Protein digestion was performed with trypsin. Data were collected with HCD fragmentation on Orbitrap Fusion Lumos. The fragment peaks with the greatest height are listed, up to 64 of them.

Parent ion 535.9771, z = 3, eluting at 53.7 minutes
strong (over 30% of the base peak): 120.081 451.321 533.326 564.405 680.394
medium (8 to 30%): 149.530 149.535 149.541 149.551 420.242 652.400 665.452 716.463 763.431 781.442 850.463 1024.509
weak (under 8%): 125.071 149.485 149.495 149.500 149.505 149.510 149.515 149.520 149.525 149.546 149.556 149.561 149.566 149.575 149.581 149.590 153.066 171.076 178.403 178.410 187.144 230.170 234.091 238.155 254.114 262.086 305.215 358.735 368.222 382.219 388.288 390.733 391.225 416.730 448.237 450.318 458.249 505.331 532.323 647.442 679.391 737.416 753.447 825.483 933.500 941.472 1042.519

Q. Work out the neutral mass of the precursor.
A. Using (m/z − 1.00728) × 3, the mass is 1604.909 Da.

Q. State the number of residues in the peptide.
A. 8 residues long.

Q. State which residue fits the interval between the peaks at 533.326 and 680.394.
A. The peaks are 147.068 apart, matching phenylalanine (F) with residue mass 147.068.

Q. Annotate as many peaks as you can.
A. [(451.321, "y(1) +K[TMTpro]"), (564.405, "y(2) +I"), (665.452, "y(3) +T"), (825.483, "y(4) +C[Carbamidomethyl]"), (420.242, "b(1) +[TMTpro]-D"), (533.326, "b(2) +L"), (680.394, "b(3) +F"), (781.442, "b(4) +T"), (941.472, "b(5) +C[Carbamidomethyl]"), (1042.519, "b(6) +T"), (647.442, "y(3)-H2O"), (763.431, "b(4)-H2O"), (1024.509, "b(6)-H2O"), (505.331, "a(2)"), (652.400, "a(3)"), (753.447, "a(4)"), (234.091, "int. TC[Carbamidomethyl]-CO"), (262.086, "int. TC[Carbamidomethyl]"), (120.081, "imm(F)"), (305.215, "whole tag")]

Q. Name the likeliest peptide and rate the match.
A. [TMTpro]-DLFTC[Carbamidomethyl]TIK[TMTpro], probability 99%

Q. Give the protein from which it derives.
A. Cullin-associated NEDD8-dissociated protein 1 (CAND1, Q86VP6), residues 567 to 574.

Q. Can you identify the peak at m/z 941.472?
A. That's b(5) at m/z 941.472, in other words the first 5 residues (DLFTC), charge 1+.

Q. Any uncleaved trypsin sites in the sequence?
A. It has none.